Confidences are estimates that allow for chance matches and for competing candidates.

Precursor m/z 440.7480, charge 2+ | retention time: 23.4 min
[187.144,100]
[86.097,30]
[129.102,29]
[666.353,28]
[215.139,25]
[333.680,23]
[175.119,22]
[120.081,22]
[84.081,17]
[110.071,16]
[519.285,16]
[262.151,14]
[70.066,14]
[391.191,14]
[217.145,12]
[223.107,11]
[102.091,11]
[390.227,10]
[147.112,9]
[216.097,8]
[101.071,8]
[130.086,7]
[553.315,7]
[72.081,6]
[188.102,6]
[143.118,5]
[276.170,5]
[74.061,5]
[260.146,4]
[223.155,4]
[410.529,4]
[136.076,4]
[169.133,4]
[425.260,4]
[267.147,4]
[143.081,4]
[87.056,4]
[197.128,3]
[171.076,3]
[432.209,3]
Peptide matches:
1. TLFKESR | high, 99%
Chemical formula: C39H65N11O12
Monoisotopic mass: 879.4814 Da
Mass error: +0.0 ppm
Bond coverage: 6 of 6
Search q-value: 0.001
Source protein: Ubinuclein-1 (Ubn1, Q4G0F8)
Location: 570-576
Precursor neutral mass: 879.481 Da
Annotation:
m/z 175.119: y1
m/z 262.151: y2
m/z 391.191: y3
m/z 519.285: y4
m/z 260.146: y4^2+
m/z 666.353: y5
m/z 333.680: y5^2+
m/z 390.227: y6^2+
m/z 215.139: b2
m/z 197.128: b2-H2O
m/z 74.061: a1
m/z 187.144: a2
m/z 276.170: int(FK)
m/z 84.081: imm. K-NH3
m/z 86.097: imm. L/I
m/z 120.081: imm. F

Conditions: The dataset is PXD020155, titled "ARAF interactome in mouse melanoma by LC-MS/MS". The specimen is from Mus musculus. Sample conditions: strain: NRAS-mutated mouse melanoma cells; material: cultured melanoma cells; medium: HAM F-12 with 10% fetal bovine serum; extract: anti-ARAF immunoprecipitation, on-bead tryptic digest. Proteins were digested with trypsin. Run on Q Exactive HF-X, fragmented with HCD.